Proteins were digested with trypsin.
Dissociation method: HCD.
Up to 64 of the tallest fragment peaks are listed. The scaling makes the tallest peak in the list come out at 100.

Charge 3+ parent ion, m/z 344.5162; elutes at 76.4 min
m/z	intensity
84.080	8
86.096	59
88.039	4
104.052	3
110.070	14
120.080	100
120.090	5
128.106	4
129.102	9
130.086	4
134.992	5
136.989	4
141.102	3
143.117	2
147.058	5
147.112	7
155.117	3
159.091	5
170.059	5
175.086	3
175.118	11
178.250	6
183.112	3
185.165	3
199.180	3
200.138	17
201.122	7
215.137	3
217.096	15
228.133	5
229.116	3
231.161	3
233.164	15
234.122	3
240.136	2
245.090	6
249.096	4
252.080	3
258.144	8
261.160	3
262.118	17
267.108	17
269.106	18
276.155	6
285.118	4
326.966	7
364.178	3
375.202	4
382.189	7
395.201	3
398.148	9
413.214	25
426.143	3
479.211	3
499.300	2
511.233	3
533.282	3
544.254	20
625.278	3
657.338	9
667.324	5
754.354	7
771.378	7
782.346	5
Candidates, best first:
1. LFNIMHEK - 99%
Matched intensity: 73%; Backbone bonds with an ion: 6 of 7; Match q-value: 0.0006; Observed mass: 1030.527 Da; Residues the ladder does not order: L1-F2
Fragment matches:
84.08 immonium K-NH3
86.10 immonium L/I
104.05 immonium M
110.07 immonium H
120.08 immonium F
129.10 y1-H2O+
130.09 y1-NH3+
147.11 y1+
200.14 int. NI-CO
228.13 int. NI
233.16 a2+
234.12 int. FN-CO
249.10 int. HE-H2O
258.14 y2-H2O+
261.16 b2+
262.12 int. FN
267.11 int. HE
269.11 int. MH
276.16 y2+
375.20 b3+
382.19 int. IMH
395.20 y3-H2O+
398.15 int. MHE
413.21 y3+
511.23 int. IMHE
544.25 y4+
657.34 y5+
754.35 y6-NH3+
771.38 y6+